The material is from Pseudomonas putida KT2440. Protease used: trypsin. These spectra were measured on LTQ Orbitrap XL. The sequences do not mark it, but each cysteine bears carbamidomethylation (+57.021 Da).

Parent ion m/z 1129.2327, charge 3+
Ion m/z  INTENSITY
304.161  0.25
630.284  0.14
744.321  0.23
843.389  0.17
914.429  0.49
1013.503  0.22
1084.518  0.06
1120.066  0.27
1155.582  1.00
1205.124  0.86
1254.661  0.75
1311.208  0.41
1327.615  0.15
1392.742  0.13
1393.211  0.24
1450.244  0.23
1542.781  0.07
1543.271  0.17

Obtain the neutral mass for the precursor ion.
That works out to 3384.676 Da: (m/z − 1.00728) × 3.

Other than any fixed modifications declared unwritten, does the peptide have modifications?
No.

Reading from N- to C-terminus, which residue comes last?
Arginine (R)

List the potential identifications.
TAEGQDYLVVATTRPETLLGDAAVAVNPNDER
ID confidence: 99%

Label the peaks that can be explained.
| m/z | ion |
|---|---|
| 304.161 | y2 |
| 630.284 | y5 |
| 744.321 | y6 |
| 843.389 | y7 |
| 914.429 | y8 |
| 1013.503 | y9 |
| 1084.518 | y10 |
| 1120.066 | y21++ |
| 1155.582 | y11 |
| 1205.124 | y23++ |
| 1254.661 | y24++ |
| 1311.208 | y25++ |
| 1327.615 | y13 |
| 1392.742 | y26++ |
| 1450.244 | y27++ |
| 1542.781 | y29++ |
| 1543.271 | y29++ 13C |

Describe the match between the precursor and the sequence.
We calculate m/z 1129.2339, so the error is -1.0 ppm.

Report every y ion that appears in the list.
y2, y5, y6, y7, y8, y9, y10, y11, y13, y21, y23, y24, y25, y26, y27 and y29.

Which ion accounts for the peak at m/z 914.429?
The signal at m/z 914.429 is annotated y8: the last 8 residues (AVNPNDER), charge 1+.

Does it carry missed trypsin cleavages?
No missed sites.